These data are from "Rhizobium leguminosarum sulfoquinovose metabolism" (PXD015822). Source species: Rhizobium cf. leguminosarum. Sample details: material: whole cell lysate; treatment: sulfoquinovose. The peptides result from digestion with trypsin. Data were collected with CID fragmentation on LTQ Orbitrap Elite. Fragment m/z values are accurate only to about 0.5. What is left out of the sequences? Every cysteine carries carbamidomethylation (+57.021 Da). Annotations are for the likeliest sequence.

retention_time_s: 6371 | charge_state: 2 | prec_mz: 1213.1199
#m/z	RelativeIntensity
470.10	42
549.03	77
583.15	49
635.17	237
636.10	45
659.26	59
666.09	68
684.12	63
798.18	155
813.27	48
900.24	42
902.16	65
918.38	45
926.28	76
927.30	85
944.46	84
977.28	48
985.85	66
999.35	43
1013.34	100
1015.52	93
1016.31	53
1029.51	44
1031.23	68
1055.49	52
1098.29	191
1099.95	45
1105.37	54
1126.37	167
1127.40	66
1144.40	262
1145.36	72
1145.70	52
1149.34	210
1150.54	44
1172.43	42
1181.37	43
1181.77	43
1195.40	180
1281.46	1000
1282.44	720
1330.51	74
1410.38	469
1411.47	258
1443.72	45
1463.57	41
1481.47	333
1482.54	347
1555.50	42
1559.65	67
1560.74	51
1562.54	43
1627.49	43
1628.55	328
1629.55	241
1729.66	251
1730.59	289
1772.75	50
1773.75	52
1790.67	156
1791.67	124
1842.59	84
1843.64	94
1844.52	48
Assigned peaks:
1281.46	y10
1282.44	y10 M+1
1410.38	y11
1482.54	y12 M+1
1481.47	y12
1628.55	y13
1730.59	y14 M+1
1144.40	b11
1411.47	y11 M+1
1729.66	y14
1629.55	y13 M+1
635.17	y5
1126.37	b11-H2O
1790.67	b16
798.18	y6
1791.67	b16 M+1
1843.64	y15 M+1
1015.52	b10
927.30	y7
1842.59	y15
944.46	b9
926.28	b9-H2O
1145.36	b11 M+1
1127.40	b11-H2O M+1
985.85	y17 2+
1055.49	y8
1772.75	b16-H2O
583.15	b6
1099.95	y19 2+
636.10	y5 M+1
1627.49	b15
1463.57	y12-H2O
Candidate: LLIDGALTFAEPEQEYPSLYR [0.99]
Molecular formula: C112H169N25O35 | Bonds covered: 12 of 20 | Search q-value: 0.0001 | Residues whose order the peaks leave open: I3-D4, G5-A6, P12-E13, P17-R21